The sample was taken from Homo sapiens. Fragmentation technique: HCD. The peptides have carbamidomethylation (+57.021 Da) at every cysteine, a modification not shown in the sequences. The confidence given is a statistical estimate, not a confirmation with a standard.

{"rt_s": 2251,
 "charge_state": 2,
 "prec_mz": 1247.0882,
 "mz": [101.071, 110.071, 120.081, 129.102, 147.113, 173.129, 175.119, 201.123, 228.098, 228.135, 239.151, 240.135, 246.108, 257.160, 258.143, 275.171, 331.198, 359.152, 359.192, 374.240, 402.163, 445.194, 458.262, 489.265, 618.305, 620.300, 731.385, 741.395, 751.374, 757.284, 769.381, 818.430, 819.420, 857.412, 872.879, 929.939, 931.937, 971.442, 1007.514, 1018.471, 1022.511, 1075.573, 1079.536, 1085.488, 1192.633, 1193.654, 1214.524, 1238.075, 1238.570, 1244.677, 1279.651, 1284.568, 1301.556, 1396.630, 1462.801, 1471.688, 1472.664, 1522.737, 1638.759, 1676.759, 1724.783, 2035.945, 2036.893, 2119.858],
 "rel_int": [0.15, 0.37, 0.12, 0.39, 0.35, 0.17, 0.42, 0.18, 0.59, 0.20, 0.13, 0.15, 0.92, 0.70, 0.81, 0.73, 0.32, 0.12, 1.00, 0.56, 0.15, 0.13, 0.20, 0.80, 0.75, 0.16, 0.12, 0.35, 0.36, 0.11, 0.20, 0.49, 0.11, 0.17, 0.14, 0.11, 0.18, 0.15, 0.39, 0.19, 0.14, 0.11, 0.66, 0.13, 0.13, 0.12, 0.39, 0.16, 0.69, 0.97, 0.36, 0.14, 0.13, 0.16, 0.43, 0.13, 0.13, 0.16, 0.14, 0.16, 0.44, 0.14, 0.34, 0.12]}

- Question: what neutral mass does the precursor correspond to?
  From (m/z − 1.00728) × 2 we get 2492.162 Da.

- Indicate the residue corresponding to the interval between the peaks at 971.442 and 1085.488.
  For a gap of 114.046, the match is asparagine (N), with residue mass 114.043.

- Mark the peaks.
  Imm-Q (101.071), Imm-H (110.071), Imm-F (120.081), y1-H2O+ (129.102), y1+ (147.113), int SL-CO (173.129), int SL (201.123), b3-H2O+ (228.098), int VQ (228.135), b3+ (246.108), y2-H2O+ (257.160), y2-NH3+ (258.143), y2+ (275.171), a4+ (331.198), b4+ (359.192), y3+ (374.240), int SIED (445.194), b5+ (458.262), y4+ (489.265), y5+ (618.305), y6+ (731.385), b8-H2O+ (751.374), b8+ (769.381), y7+ (818.430), b18-H2O++ (872.879), b19-NH3++ (929.939), b10+ (971.442), y19++ (1018.471), y9+ (1022.511), y10+ (1079.536), b11+ (1085.488), y11+ (1192.633), b12+ (1214.524), p-H2O++ (1238.075), p-NH3++ (1238.570), y12+ (1279.651), b13+ (1301.556), b14-H2O+ (1396.630), b15+ (1471.688), y14+ (1522.737), y16+ (1724.783), y19+ (2035.945)

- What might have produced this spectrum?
  SSALVSSHSDNESLGGFSIEDVQK
Confidence: 0.99
Runners-up: none close

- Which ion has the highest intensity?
  The peak at m/z 359.192 belongs to b4+, i.e. the first 4 residues (SSAL), charge 1+.

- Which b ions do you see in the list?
  b3, b4, b5, b8, b10, b11, b12, b13 and b15.